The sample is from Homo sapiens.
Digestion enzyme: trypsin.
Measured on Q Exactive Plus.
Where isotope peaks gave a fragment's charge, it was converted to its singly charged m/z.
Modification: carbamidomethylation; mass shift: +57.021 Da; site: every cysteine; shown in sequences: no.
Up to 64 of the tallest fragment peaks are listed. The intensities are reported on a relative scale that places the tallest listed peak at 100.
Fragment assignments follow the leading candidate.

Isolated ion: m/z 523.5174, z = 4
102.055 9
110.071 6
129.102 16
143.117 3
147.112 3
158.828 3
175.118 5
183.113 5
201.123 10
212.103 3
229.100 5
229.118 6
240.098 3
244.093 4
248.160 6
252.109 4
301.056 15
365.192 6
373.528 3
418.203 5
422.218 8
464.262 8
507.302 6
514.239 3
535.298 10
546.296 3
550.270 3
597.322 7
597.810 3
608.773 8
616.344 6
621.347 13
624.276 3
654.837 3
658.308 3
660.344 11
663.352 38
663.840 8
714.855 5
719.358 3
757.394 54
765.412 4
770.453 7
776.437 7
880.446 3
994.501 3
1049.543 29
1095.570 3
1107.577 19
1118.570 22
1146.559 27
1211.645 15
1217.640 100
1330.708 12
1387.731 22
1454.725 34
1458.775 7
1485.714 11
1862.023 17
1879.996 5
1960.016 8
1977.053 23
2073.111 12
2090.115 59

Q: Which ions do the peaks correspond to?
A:
110.071: imm. H
129.102: y1-H2O
147.112: y1
183.113: SL-H2O internal
201.123: SL internal
252.109: NH internal
365.192: b3
422.218: y4
464.262: b4
507.302: a5
535.298: b5
608.773: y11++
621.347: b13-H3PO4++
624.276: y6
658.308: y12++
663.352: b7
714.855: y13++
765.412: y16-H3PO4++
776.437: b8
1049.543: y10
1118.570: y11-H3PO4
1217.640: y12-H3PO4
1330.708: y13-H3PO4
1387.731: y14-H3PO4
1458.775: y15-H3PO4
1485.714: y14
1879.996: y19-H3PO4

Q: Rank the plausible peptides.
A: LNHVAAGLVS[Phospho]PSLKSDTSSK [almost certain]

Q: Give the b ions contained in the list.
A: b3, b4, b5, b7 and b8.

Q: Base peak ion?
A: m/z 1217.640 is y12-H3PO4: the last 12 residues (VSPSLKSDTSSK), charge 1+ after loss of phosphoric acid.

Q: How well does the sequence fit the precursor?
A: The theoretical m/z is 523.5175, which gives an error of -0.2 ppm.